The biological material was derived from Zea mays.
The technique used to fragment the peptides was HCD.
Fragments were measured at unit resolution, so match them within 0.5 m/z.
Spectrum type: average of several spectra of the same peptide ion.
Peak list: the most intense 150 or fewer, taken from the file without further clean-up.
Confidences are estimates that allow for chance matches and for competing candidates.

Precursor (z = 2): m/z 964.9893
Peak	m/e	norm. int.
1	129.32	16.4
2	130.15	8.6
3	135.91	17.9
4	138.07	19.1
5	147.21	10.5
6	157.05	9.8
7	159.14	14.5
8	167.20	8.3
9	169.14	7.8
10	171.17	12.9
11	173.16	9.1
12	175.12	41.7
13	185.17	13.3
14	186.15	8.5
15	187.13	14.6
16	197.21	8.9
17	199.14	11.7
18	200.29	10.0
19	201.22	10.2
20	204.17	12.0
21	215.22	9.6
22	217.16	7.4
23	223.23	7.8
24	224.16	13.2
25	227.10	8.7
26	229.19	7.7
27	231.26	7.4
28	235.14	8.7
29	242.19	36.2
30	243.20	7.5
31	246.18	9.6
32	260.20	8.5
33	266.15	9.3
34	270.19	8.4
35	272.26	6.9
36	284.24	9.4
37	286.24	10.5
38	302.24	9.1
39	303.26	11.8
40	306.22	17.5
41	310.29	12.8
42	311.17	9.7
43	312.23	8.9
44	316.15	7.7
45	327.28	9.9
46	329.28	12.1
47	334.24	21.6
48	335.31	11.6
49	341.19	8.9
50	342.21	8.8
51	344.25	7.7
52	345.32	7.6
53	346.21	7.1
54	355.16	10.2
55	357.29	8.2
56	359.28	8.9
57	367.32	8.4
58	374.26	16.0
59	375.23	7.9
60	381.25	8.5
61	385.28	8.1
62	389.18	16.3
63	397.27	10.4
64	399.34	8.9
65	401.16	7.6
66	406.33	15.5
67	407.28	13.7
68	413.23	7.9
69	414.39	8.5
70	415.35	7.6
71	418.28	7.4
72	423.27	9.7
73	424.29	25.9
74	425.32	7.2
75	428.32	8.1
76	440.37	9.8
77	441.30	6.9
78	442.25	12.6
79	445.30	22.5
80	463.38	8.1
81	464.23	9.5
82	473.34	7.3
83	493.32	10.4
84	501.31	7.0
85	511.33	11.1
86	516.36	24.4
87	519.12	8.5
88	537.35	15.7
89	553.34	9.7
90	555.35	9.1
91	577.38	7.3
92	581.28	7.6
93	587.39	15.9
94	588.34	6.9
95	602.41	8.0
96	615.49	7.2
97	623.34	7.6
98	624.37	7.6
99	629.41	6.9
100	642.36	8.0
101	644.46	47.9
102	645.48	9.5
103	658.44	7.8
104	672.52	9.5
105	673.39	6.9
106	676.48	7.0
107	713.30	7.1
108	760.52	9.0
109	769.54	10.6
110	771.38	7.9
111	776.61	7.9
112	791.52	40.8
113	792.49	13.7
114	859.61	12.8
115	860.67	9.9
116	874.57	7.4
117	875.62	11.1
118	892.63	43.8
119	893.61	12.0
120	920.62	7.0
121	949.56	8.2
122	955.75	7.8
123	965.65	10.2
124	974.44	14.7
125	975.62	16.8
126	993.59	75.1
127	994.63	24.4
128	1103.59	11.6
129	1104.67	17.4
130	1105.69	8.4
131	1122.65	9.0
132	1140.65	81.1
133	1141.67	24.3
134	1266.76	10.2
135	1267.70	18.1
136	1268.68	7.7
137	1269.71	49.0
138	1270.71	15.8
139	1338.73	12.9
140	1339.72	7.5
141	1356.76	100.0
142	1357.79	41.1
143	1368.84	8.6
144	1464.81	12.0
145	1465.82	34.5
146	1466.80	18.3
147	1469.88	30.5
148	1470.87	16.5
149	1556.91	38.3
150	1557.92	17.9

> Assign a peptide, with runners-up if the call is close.
GTTLSLSEFTTFGAAAAQR
Probability correct: 0.99
Next best: nothing close

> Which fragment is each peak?
b2 = 159.14, y1 = 175.12, b3-H2O = 242.19, b3 = 260.20, y2-NH3 = 286.24, y2 = 303.26, y3-NH3 = 357.29, y3 = 374.26, y4-NH3 = 428.32, b5-H2O = 442.25, y4 = 445.30, y5 = 516.36, b6-H2O = 555.35, y6 = 587.39, y6 iso1 = 588.34, b7-H2O = 642.36, y7 = 644.46, y7 iso1 = 645.48, b8-H2O = 771.38, y8 = 791.52, y8 iso1 = 792.49, y9-H2O = 874.57, y9 = 892.63, y9 iso1 = 893.61, y10-H2O = 975.62, y10 = 993.59, y10 iso1 = 994.63, y11-H2O = 1122.65, y11 = 1140.65, y11 iso1 = 1141.67, b12-H2O = 1267.70, b12-H2O iso1 = 1268.68, y12 = 1269.71, y12 iso1 = 1270.71, y13-H2O = 1338.73, y13 = 1356.76, y13 iso1 = 1357.79, y14 = 1469.88, y14 iso1 = 1470.87, y15 = 1556.91, y15 iso1 = 1557.92

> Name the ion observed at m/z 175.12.
Identity of m/z 175.12: y1 - the last residue (R), charge 1+.

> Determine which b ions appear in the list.
b2 and b3.